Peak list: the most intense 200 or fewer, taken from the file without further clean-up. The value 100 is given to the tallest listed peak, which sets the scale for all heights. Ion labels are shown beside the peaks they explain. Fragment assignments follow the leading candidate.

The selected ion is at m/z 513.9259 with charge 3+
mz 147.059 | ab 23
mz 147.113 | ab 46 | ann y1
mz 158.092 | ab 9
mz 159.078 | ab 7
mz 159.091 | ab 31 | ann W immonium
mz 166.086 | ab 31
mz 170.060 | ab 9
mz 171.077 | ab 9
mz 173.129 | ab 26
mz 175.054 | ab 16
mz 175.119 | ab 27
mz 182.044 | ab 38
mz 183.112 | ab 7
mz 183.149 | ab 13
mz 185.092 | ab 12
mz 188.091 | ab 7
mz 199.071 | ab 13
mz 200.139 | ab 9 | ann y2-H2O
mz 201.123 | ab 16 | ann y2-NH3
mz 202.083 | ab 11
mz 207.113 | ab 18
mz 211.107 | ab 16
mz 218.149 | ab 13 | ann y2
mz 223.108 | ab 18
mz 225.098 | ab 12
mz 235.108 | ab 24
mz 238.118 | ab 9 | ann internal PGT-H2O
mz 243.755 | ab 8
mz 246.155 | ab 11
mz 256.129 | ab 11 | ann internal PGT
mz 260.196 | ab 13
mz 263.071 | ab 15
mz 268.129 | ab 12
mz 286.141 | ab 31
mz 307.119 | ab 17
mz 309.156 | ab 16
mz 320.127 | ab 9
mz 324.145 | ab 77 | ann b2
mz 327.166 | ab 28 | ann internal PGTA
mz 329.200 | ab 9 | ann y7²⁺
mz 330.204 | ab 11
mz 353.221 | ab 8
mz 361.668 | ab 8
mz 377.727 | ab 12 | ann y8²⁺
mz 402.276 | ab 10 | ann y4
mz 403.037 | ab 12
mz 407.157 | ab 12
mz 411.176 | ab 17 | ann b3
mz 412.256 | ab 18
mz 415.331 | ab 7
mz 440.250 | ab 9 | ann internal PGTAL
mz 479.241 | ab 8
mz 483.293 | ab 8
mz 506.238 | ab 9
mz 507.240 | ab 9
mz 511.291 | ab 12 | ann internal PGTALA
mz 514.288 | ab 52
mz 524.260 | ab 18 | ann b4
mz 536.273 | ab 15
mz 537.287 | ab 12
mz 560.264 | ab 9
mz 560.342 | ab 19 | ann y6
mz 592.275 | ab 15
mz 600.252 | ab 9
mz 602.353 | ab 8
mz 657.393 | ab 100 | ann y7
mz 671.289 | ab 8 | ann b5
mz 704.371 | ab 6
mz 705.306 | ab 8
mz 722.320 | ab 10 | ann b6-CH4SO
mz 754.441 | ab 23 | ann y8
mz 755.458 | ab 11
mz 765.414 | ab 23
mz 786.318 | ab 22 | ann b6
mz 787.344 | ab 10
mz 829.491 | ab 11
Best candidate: WHSLM(+15.99)DPPGTALAK
Chance of being right: 99%
Modified residues: oxidation on M5 | Formula: C69H106N18O20S | Calculated monoisotopic mass: 1538.7551 Da | Intensity explained: 40% | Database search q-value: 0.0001 | Source protein: Mediator of RNA polymerase II transcription subunit 24 (MED24, O75448) | Location: 798-811 | Organism: Homo sapiens | Residues whose order the peaks leave open: W1-H2, G9-T10, A11-L12

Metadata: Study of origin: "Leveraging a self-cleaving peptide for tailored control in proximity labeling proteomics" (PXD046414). The sample under study is from Homo sapiens. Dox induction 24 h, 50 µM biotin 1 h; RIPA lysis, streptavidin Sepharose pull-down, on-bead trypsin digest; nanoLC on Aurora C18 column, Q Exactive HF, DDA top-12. Conditions of this sample: material: cells; extract: streptavidin pull-down of biotinylated proteins. Proteins were cut into peptides with trypsin. MS/MS acquired on Q Exactive HF. Note that fragments of known charge are reported as if singly charged.